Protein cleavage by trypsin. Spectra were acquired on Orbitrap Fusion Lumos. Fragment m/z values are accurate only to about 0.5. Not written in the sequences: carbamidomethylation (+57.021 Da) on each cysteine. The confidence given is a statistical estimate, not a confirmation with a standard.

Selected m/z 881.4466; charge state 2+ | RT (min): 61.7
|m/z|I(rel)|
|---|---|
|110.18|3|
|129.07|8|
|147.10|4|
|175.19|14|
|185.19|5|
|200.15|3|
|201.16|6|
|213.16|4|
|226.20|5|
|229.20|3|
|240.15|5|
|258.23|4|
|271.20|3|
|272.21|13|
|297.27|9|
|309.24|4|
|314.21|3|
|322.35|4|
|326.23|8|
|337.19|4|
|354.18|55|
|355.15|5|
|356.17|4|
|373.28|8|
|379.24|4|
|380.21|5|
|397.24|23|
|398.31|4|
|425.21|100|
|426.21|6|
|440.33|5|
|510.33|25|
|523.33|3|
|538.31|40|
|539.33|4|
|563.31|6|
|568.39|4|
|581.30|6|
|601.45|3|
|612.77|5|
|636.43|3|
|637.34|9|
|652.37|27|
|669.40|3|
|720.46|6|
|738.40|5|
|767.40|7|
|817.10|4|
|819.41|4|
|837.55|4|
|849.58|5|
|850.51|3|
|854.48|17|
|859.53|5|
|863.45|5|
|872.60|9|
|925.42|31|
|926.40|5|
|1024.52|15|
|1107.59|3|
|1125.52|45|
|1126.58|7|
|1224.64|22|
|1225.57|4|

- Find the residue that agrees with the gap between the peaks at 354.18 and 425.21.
  Gap of 71.03 observed, consistent with residue mass 71.04 for alanine (A).

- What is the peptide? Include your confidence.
  [Gln->pyro-Glu]-QQGGAIVTVASDAAHTPR (99%)

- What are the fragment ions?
  - y1, 175.19
- y2, 272.21
- y3, 373.28
- y4, 510.33
- y5, 581.30
- y6, 652.37
- y7, 767.40
- y8, 854.48
- y9, 925.42
- y10, 1024.52
- y11, 1125.52
- y12, 1224.64
- y13++, 669.40
- b2, 240.15
- b3, 297.27
- b4, 354.18
- b5, 425.21
- b6, 538.31
- b7, 637.34
- b8, 738.40
- b9, 837.55
- y11-H2O, 1107.59
- b4-NH3, 337.19
- b8-H2O, 720.46
- b9-H2O, 819.41
- a4, 326.23
- a5, 397.24
- parent-H2O++, 872.60
- immonium H, 110.18
- b5 isotope, 426.21
- b6 isotope, 539.33
- y9 isotope, 926.40
- y11 isotope, 1126.58
- y12 isotope, 1225.57

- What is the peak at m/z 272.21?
  The peak at m/z 272.21 is assigned to y2, which represents the last 2 residues (PR), charge 1+.

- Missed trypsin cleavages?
  The peptide contains none.